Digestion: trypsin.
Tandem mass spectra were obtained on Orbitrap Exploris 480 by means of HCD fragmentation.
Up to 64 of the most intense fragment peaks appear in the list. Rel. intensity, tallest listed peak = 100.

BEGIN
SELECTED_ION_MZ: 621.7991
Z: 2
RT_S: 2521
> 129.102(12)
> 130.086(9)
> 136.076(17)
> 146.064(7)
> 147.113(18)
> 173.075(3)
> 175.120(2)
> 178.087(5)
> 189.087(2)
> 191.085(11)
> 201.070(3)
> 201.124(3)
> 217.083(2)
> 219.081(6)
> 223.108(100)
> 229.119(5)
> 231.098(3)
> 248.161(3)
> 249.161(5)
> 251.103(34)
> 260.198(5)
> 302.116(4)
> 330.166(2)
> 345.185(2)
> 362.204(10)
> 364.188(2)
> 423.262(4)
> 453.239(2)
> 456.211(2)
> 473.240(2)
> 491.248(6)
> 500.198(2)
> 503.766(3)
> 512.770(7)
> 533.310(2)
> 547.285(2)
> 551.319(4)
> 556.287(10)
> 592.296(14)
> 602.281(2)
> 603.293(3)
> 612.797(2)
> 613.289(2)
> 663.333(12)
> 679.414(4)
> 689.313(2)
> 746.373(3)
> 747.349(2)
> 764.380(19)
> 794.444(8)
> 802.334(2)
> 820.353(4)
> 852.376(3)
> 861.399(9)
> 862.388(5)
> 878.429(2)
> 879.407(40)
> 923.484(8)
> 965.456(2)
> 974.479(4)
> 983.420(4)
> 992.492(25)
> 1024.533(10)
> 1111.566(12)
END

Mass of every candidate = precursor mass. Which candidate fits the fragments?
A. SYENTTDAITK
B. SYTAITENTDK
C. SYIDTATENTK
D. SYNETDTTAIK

SYIDTATENTK, option C. Matching b and y ions: 4 for A, 3 for B, 11 for C and 4 for D.

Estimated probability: 0.99
Fragment matches: y1-H2O+ 129.102, y1-NH3+ 130.086, imm Y 136.076, y1+ 147.113, DT-CO internal 189.087, ID-CO internal 201.124, DT internal 217.083, a2+ 223.108, ID internal 229.119, TE internal 231.098, y2+ 248.161, b2+ 251.103, IDT internal 330.166, y3+ 362.204, b3+ 364.188, y4-H2O+ 473.240, y4+ 491.248, y5+ 592.296, precursor-H2O++ 612.797, precursor-NH3++ 613.289, y6+ 663.333, y7-H2O+ 746.373, y7-NH3+ 747.349, y7+ 764.380, y8-H2O+ 861.399, y8-NH3+ 862.388, y8+ 879.407, y9-H2O+ 974.479, y9+ 992.492